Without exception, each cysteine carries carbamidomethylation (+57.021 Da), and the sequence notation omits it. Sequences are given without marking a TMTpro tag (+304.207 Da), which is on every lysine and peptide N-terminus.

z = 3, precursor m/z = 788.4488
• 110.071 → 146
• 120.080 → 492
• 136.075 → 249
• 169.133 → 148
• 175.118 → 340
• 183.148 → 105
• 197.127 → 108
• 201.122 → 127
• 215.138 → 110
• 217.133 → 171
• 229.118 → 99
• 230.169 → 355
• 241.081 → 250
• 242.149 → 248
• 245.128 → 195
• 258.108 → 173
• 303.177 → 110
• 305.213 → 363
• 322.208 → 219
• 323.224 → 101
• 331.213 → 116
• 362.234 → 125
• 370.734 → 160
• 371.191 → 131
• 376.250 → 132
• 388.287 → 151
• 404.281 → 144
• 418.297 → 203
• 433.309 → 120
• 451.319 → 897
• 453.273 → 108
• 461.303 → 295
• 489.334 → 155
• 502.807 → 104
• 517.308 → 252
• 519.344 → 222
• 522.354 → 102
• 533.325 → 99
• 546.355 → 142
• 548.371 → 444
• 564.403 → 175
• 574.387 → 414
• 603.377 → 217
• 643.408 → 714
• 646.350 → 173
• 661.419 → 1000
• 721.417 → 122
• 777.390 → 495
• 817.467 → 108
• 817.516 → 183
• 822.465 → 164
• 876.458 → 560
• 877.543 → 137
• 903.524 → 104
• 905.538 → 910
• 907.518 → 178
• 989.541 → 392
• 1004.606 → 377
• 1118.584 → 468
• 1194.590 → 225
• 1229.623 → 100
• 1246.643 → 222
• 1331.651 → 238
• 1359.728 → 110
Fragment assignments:
175.12	y1 +R
303.18	y2 +Q
517.31	y4 +TL
646.35	y5 +E
777.39	y6 +M
876.46	y7 +V
989.54	y8 +I
1118.58	y9 +E
1246.64	y10 +Q
1359.73	y11 +L
362.23	b1 +G
461.30	b2 +V
574.39	b3 +L
661.42	b4 +S
905.54	b6 +PF
1004.61	b7 +V
1229.62	y10-NH3
643.41	b4-H2O
433.31	a2
877.54	a6
197.13	TL-H2O internal
201.12	LS internal
215.14	TL internal
217.13	PF-CO internal
242.15	LQ internal
245.13	PF internal
258.11	QE internal
371.19	LQE internal
120.08	imm F
305.21	tag ion
Possible identities:
- GVLSPFVLQEIVMETLQR, 99%
Modified residues: only the fixed ones
Monoisotopic mass: 2362.3255 Da
Mass error: -0.4 ppm
Intensity explained: 59%
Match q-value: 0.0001
Protein match: Zinc finger SWIM domain-containing protein 8 (Zswim8, Q3UHH1)
Species: Mus musculus

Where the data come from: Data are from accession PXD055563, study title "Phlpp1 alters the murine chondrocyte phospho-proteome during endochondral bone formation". Sample source (organism): Mus musculus. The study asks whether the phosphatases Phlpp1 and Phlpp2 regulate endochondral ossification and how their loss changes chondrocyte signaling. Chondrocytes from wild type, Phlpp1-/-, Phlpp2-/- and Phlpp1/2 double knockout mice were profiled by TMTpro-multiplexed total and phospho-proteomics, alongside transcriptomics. Sample conditions: material: chondrocytes; extract: total protein (unenriched); fraction: 11. Digest: trypsin. The data come from Orbitrap Fusion Lumos.